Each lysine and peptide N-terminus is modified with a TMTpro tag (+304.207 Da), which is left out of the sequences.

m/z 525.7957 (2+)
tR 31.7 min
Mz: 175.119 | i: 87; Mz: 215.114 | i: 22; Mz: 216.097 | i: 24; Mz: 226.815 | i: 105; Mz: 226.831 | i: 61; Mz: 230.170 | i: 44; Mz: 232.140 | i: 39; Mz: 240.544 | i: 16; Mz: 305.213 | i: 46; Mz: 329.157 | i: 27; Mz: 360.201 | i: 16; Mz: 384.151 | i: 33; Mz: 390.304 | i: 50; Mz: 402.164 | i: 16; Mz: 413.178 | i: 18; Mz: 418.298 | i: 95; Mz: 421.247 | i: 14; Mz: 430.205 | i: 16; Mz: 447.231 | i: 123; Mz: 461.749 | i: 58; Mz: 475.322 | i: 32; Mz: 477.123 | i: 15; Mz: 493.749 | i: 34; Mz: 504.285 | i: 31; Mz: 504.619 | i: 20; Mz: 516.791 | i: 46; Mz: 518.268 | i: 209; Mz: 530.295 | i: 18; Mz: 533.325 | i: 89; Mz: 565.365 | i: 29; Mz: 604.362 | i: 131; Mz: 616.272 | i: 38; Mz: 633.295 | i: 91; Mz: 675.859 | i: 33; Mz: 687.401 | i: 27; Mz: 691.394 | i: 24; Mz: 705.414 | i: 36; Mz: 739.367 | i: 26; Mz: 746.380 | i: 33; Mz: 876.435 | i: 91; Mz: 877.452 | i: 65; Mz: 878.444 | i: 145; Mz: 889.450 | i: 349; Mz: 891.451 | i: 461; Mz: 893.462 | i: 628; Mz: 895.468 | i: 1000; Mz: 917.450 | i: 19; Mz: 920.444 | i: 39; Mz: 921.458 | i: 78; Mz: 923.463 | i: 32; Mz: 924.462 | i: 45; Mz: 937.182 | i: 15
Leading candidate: IDASQGR - 50%; IGETNGR - 35%
Neutral mass: 1049.577 Da
Labelled peaks, taking the likeliest candidate: {"175.119": "y1", "232.140": "y2", "360.201": "y3", "447.231": "y4", "518.268": "y5", "633.295": "y6", "418.298": "b1", "533.325": "b2", "604.362": "b3", "691.394": "b4", "215.114": "y2-NH3", "430.205": "y4-NH3", "616.272": "y6-NH3", "390.304": "a1", "516.791": "precursor-H2O^2+", "402.164": "int DASQ", "305.213": "intact tag"}

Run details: Peptides were produced with trypsin as the protease. Mass spectrometer used: Orbitrap Fusion Lumos.